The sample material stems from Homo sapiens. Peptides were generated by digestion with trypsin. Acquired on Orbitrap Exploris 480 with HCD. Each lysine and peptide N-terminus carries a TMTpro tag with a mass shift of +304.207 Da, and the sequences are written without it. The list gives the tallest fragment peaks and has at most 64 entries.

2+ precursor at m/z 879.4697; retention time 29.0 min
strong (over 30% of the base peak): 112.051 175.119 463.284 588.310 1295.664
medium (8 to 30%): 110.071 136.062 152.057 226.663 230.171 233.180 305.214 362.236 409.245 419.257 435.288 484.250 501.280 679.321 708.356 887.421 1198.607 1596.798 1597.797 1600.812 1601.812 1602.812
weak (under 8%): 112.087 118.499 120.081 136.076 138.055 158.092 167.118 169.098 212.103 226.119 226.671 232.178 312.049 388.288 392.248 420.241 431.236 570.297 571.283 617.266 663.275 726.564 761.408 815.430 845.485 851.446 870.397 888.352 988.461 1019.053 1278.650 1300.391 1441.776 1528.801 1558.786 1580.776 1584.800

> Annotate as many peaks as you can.
y1 +R (175.119), y4 +PQT (501.280), y5 +S (588.310), y8 +PSD (887.421), y9 +T (988.461), y11 +PL (1198.607), y12 +P (1295.664), b1 +G (362.236), b2 +T (463.284), y1-NH3 (158.092), y4-NH3 (484.250), y5-H2O (570.297), y5-NH3 (571.283), y8-NH3 (870.397), a2 (435.288), PQ internal (226.119), TPPL internal (409.245), imm(R-NH3) (112.087), tag ion (305.214)

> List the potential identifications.
#1 GTPPLTPSDSPQTR (prob. 0.99)

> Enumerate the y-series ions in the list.
y1, y4, y5, y8, y9, y11 and y12.